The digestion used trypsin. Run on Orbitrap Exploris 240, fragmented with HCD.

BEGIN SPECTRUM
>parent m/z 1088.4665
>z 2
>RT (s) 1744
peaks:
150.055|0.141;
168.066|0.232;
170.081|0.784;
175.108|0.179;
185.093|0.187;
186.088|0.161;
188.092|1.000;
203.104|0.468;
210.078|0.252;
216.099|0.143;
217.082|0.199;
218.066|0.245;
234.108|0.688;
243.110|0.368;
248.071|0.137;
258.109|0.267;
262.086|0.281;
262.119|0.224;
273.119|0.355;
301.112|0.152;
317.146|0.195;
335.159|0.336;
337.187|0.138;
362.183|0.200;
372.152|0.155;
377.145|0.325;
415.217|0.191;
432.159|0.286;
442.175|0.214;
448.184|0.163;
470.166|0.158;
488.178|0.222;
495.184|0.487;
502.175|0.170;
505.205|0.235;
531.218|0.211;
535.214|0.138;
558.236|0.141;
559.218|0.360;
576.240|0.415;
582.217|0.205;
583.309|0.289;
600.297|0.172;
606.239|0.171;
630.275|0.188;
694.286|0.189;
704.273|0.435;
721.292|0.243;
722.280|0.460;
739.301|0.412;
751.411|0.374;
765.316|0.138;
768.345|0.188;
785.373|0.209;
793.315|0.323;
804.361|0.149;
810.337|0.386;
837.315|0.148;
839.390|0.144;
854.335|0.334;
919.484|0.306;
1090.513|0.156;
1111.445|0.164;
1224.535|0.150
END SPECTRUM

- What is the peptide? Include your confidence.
  GANFDAYAGQDIVSNASC[Carbamidomethyl]TTN, 99%

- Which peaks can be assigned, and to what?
  - 234.108: y2
- 495.184: y4
- 722.280: b7-NH3
- 576.240: b6
- 739.301: b7
- 810.337: b8
- 243.110: b3
- 559.218: b6-NH3
- 273.119: int. SNA
- 335.159: y3
- 854.335: y8
- 377.145: int. NFD
- 793.315: b8-NH3
- 721.292: b7-H2O
- 505.205: b5
- 488.178: b5-NH3
- 582.217: y5
- 217.082: y2-NH3
- 317.146: y3-H2O
- 415.217: int. DIVS
- 448.184: int. ANFD
- 372.152: int. AGQD
- 301.112: int. GQD
- 837.315: y8-NH3
- 216.099: y2-H2O
- 558.236: b6-H2O

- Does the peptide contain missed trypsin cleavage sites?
  No.

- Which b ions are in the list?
  b3, b5, b6, b7 and b8.